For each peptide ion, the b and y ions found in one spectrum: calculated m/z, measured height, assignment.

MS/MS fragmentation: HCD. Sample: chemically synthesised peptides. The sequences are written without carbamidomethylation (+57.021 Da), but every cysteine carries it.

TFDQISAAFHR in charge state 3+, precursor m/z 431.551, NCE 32
156.593;1 = y2++, 175.119;20 = y1, 230.127;3 = y3++, 249.123;15 = b2, 265.645;5 = y4++,
301.164;3 = y5++, 312.178;12 = y2, 344.680;7 = y6++, 364.150;6 = b3, 401.222;3 = y7++,
459.246;25 = y3, 465.251;1 = y8++, 492.209;7 = b4, 522.765;3 = y9++, 530.283;31 = y4,
596.299;1 = y10++, 601.320;36 = y5, 605.293;2 = b5, 688.353;100 = y6, 801.437;33 = y7,
929.495;1 = y8, 1044.522;1 = y9

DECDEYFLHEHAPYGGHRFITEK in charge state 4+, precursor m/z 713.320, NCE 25
147.113;3 = y1, 245.077;33 = b2, 377.203;1 = y3, 405.107;14 = b3, 435.563;1 = y11+++,
459.242;1 = y12+++, 520.134;5 = b4, 593.629;8 = y15+++, 631.324;4 = y16+++, 649.177;4 = b5,
680.346;22 = y17+++, 688.359;7 = y12++, 734.701;28 = y18+++, 738.280;3 = b11++, 756.889;4 = y13++,
773.799;4 = b12++, 777.715;27 = y19+++, 816.057;68 = y20+++, 821.410;4 = y14++, 869.401;100 = y21+++,
889.940;6 = y15++, 902.056;2 = b22+++, 946.482;3 = y16++, 1020.016;2 = y17++, 1101.548;2 = y18++

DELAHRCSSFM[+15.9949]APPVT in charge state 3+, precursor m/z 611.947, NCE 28
110.071;2 = H immonium, 120.066;28 = y1, 219.134;13 = y2, 245.077;2 = b2, 316.187;3 = y3,
358.161;1 = b3, 413.239;6 = y4, 429.198;1 = b4, 484.277;1 = y5, 485.214;1 = b8++,
528.730;1 = b9++, 566.257;1 = b5, 602.264;8 = b10++, 631.312;1 = y6, 634.792;1 = y11++,
675.782;25 = b11++, 703.321;20 = y12++, 711.300;100 = b12++, 722.358;1 = b6, 808.353;3 = b14++,
857.887;11 = b15++, 1203.521;1 = b10, 1421.594;1 = b12

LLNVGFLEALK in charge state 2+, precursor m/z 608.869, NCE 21
147.113;9 = y1, 227.175;56 = b2, 260.197;11 = y2, 331.234;11 = y3, 341.218;38 = b3,
440.287;33 = b4, 460.277;6 = y4, 495.785;18 = y9++, 497.308;9 = b5, 552.327;10 = y10++,
720.429;15 = y6, 777.451;100 = y7, 876.519;24 = y8, 886.503;5 = b8, 957.540;5 = b9,
990.562;88 = y9, 1103.646;5 = y10

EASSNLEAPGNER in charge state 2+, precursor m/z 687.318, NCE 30
175.119;11 = y1, 201.087;11 = b2, 288.119;6 = b3, 475.226;5 = y4, 489.194;3 = b5,
572.279;100 = y5, 602.278;10 = b6, 643.316;76 = y6, 772.358;80 = y7, 885.442;29 = y8,
999.485;18 = y9, 1086.517;13 = y10, 1173.549;10 = y11